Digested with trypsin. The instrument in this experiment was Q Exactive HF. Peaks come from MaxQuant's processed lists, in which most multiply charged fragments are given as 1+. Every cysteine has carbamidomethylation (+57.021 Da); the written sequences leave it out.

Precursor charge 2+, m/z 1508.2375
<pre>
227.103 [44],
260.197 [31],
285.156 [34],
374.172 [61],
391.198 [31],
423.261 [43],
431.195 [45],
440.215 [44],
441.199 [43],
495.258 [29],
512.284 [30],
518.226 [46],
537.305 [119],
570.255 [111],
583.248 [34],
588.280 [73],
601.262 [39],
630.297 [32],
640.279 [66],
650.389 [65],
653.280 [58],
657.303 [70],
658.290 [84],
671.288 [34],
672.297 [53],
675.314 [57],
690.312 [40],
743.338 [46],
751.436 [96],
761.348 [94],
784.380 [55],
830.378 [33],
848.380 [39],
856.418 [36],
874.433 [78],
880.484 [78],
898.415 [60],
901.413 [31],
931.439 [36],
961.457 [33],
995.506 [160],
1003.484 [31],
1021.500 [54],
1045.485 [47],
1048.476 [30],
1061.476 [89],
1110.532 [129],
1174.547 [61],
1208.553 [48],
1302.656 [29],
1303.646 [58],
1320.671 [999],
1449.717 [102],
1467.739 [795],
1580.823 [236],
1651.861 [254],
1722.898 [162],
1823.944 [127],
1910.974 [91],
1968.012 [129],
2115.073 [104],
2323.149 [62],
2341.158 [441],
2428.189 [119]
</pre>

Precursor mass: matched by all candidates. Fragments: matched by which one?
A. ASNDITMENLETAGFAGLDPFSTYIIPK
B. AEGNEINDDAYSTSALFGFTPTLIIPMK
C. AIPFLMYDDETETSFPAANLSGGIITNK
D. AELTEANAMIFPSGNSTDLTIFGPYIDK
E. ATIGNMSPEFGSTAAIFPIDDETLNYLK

E
Matched fragment ions of the b and y series: 0 for A, 0 for B, 0 for C, 0 for D and 23 for E.

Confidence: 99%
Ions assigned:
260.197  y2
423.261  y3
537.305  y4
650.389  y5
751.436  y6
880.484  y7
995.506  y8
1110.532  y9
1320.671  y11
1467.739  y12
1580.823  y13
1651.861  y14
1722.898  y15
1823.944  y16
1910.974  y17
1968.012  y18
2115.073  y19
2341.158  y21
2428.189  y22
588.280  b6
675.314  b7
901.413  b9
1048.476  b10
1302.656  y11-H2O
1303.646  y11-NH3
1449.717  y12-H2O
2323.149  y21-H2O
440.215  b5-NH3
657.303  b7-H2O
658.290  b7-NH3
227.103  internal PE
285.156  internal IGN
374.172  internal PEF
391.198  internal LNY
431.195  internal PEFG
441.199  internal PIDD
518.226  internal PEFGS
671.288  internal PIDDET